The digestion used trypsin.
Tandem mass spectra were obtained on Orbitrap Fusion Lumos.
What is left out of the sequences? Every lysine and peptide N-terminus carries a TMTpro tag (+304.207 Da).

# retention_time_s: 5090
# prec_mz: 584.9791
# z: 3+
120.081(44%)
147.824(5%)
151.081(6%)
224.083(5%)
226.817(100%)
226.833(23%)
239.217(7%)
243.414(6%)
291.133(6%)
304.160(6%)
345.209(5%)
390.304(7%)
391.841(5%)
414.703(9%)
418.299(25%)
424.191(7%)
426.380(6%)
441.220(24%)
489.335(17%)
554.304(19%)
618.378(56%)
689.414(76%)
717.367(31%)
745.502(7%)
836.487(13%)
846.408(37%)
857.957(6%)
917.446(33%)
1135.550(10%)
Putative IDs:
* LAEAFAEYLHER 0.99
Chemical formula: C74[13C]7H122N18[15N]2O23 | Mass error: -0.7 ppm | Bonds covered: 10 of 11 | Residues the ladder does not order: E11-R12
Peak labels: Imm-F 120.08, y2 304.16, a1 390.30, y6-H2O^2 414.70, b1 418.30, y3-NH3 424.19, y3 441.22, b2 489.34, y4 554.30, b3 618.38, b4 689.41, y5 717.37, b5 836.49, y6 846.41, y7 917.45, y9 1135.55